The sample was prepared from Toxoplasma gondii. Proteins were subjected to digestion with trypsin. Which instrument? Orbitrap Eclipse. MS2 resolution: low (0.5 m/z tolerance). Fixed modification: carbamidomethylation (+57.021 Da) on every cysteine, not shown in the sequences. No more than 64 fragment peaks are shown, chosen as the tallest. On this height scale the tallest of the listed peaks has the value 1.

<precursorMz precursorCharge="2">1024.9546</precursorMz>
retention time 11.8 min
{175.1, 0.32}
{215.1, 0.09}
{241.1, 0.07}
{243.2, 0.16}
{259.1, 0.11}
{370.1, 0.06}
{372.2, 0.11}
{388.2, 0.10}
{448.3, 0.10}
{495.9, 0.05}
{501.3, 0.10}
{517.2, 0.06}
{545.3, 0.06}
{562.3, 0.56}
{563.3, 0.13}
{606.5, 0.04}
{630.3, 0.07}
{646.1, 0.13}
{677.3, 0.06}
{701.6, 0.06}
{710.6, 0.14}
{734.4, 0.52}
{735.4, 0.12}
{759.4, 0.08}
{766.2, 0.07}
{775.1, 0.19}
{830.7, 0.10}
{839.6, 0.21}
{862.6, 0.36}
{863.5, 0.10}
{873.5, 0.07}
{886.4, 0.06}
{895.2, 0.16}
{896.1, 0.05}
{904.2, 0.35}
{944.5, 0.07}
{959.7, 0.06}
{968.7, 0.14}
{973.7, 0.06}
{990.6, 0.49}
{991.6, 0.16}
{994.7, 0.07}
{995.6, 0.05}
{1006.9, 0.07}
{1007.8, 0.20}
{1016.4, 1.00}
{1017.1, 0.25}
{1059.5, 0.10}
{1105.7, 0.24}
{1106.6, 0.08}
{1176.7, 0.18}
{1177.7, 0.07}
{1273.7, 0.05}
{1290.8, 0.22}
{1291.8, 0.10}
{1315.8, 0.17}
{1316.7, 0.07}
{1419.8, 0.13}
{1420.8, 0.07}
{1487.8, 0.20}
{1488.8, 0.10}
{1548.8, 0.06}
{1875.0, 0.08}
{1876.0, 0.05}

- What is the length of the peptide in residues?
  18 residues long.

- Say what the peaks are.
  175.1 [y1+], 448.3 [y4+], 562.3 [y5+], 677.3 [y6+], 734.4 [y7+], 862.6 [y8+], 990.6 [y9+], 495.9 [y9++], 1105.7 [y10+], 1176.7 [y11+], 1290.8 [y12+], 646.1 [y12++], 1419.8 [y13+], 710.6 [y13++], 1548.8 [y14+], 775.1 [y14++], 839.6 [y15++], 904.2 [y16++], 968.7 [y17++], 243.2 [b2+], 372.2 [b3+], 501.3 [b4+], 630.3 [b5+], 759.4 [b6+], 873.5 [b7+], 944.5 [b8+], 1059.5 [b9+], 1315.8 [b11+], 1487.8 [b13+], 1875.0 [b17+], 545.3 [y5-NH3+], 973.7 [y9-NH3+], 1273.7 [y12-NH3+], 701.6 [y13-H2O++], 766.2 [y14-H2O++], 830.7 [y15-H2O++], 895.2 [y16-H2O++], 959.7 [y17-H2O++], 1016.4 [precursor-H2O++], 563.3 [y5+ isotope], 735.4 [y7+ isotope], 863.5 [y8+ isotope], 991.6 [y9+ isotope], 1106.6 [y10+ isotope], 1177.7 [y11+ isotope], 1291.8 [y12+ isotope], 1316.7 [b11+ isotope], 1420.8 [y13+ isotope], 1488.8 [b13+ isotope], 1876.0 [b17+ isotope]

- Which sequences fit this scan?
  {"LEEEEENADKKGDNGTDR": 0.99}

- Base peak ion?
  The identity of the m/z 1016.4 peak is precursor-H2O++: the whole peptide after loss of water.

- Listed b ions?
  b2, b3, b4, b5, b6, b7, b8, b9, b11, b13 and b17.